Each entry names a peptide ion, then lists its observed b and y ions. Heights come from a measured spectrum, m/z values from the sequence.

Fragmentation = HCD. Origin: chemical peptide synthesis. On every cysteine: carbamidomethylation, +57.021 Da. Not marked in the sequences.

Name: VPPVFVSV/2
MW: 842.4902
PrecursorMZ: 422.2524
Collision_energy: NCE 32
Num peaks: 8
118.086 63 y(1)
197.128 40 b(2)
205.118 94 y(2)
294.181 44 b(3)
393.250 21 b(4)
540.318 100 b(5)
639.386 28 b(6)
726.419 4 b(7)

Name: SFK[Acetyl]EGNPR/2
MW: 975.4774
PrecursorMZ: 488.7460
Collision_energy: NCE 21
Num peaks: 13
175.119 9 y(1)
235.108 29 b(2)
272.172 25 y(2)
371.696 100 y(6)²⁺
386.215 5 y(3)
405.213 40 b(3)
443.236 42 y(4)
445.230 17 y(7)²⁺
534.256 13 b(4)
572.279 86 y(5)
591.277 1 b(5)
705.320 7 b(6)
742.384 87 y(6)

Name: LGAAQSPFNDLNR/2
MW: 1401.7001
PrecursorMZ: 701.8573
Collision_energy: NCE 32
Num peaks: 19
171.113 19 b(2)
175.119 6 y(1)
242.150 33 b(3)
289.162 4 y(2)
313.187 11 b(4)
402.246 13 y(3)
438.222 9 y(7)²⁺
441.246 4 b(5)
481.738 4 y(8)²⁺
517.273 5 y(4)
528.278 4 b(6)
631.316 8 y(5)
778.384 7 y(6)
875.437 100 y(7)
962.469 73 y(8)
1090.528 24 y(9)
1161.565 9 y(10)
1232.602 2 y(11)
1289.623 4 y(12)

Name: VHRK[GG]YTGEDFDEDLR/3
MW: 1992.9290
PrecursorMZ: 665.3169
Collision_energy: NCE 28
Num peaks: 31
175.119 6 y(1)
237.135 14 b(2)
288.203 100 y(2)
318.190 2 b(4)²⁺
393.236 3 b(3)
397.688 2 y(6)²⁺
399.722 15 b(5)²⁺
403.230 4 y(3)
450.246 18 b(6)²⁺
478.757 8 b(7)²⁺
532.273 17 y(4)
543.278 30 b(8)²⁺
600.791 41 b(9)²⁺
647.299 30 y(5)
674.326 17 b(10)²⁺
731.839 21 b(11)²⁺
794.368 26 y(6)
796.360 7 b(12)²⁺
798.437 7 b(5)
801.358 1 y(12)²⁺
853.874 83 b(13)²⁺
879.408 32 y(13)²⁺
899.485 4 b(6)
909.395 26 y(7)
910.416 11 b(14)²⁺
947.938 12 y(14)²⁺
956.506 3 b(7)
1038.438 6 y(8)
1085.549 4 b(8)
1095.459 22 y(9)
1196.507 12 y(10)

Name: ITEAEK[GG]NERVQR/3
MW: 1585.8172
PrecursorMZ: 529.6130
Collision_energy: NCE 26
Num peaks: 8
215.139 15 b(2)
401.220 2 y(6)²⁺
415.219 1 b(4)
522.289 4 y(7)²⁺
586.810 8 y(8)²⁺
622.329 30 y(9)²⁺
686.850 100 y(10)²⁺
737.374 97 y(11)²⁺

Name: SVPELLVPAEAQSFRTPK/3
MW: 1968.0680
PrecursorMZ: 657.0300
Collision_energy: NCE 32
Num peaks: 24
147.113 7 y(1)
187.108 10 b(2)
244.166 7 y(2)
345.213 2 y(3)
432.240 2 y(7)²⁺
467.759 4 y(8)²⁺
501.314 3 y(4)
532.280 3 y(9)²⁺
567.799 2 y(10)²⁺
616.325 100 y(11)²⁺
648.383 5 y(5)
665.859 36 y(12)²⁺
722.401 23 y(13)²⁺
735.415 10 y(6)
778.943 36 y(14)²⁺
843.465 16 y(15)²⁺
863.473 7 y(7)
891.991 10 y(16)²⁺
934.510 8 y(8)
1063.553 4 y(9)
1134.590 3 y(10)
1231.643 43 y(11)
1330.711 3 y(12)
1443.795 2 y(13)

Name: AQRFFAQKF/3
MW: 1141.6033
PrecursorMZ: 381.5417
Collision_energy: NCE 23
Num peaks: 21
166.086 13 y(1)
178.606 5 b(3)²⁺
200.103 15 b(2)
211.624 1 y(3)²⁺
247.142 7 y(4)²⁺
252.140 7 b(4)²⁺
294.181 28 y(2)
320.676 4 y(5)²⁺
325.674 11 b(5)²⁺
356.204 13 b(3)
361.193 4 b(6)²⁺
422.240 18 y(3)
472.261 72 y(7)²⁺
493.277 70 y(4)
503.272 27 b(4)
536.290 100 y(8)²⁺
640.345 15 y(5)
650.341 29 b(5)
721.378 4 b(6)
787.414 2 y(6)
849.437 6 b(7)

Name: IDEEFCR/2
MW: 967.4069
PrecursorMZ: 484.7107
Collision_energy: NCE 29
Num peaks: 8
175.119 6 y(1)
229.118 25 b(2)
335.150 8 y(2)
358.161 3 b(3)
482.218 23 y(3)
611.261 24 y(4)
740.303 67 y(5)
855.330 100 y(6)